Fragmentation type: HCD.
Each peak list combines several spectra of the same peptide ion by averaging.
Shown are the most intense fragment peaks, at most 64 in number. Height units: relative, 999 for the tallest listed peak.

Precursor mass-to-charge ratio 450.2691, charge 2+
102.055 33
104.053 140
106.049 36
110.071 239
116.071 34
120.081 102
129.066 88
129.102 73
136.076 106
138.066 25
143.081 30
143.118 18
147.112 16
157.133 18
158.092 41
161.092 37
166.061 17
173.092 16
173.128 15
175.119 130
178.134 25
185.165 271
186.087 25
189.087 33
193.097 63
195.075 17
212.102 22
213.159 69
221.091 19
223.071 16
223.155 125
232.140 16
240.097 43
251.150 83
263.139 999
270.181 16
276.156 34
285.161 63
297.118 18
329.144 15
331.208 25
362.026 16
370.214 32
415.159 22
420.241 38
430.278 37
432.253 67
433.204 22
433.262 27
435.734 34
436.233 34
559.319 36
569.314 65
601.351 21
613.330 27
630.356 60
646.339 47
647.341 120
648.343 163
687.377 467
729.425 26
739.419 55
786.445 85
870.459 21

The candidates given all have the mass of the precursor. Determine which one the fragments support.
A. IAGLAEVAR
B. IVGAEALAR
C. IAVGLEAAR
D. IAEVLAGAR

Candidate B, IVGAEALAR. b and y ions matched: 2 for A, 8 for B, 3 for C and 2 for D.

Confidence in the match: confident, 99%
Fragment ions: 102.06 [imm. E]; 158.09 [y1-NH3]; 175.12 [y1]; 185.17 [a2]; 213.16 [b2]; 270.18 [b3]; 329.14 [int GAEA]; 430.28 [y4]; 559.32 [y5]; 613.33 [y6-NH3]; 630.36 [y6]; 687.38 [y7]; 786.45 [y8]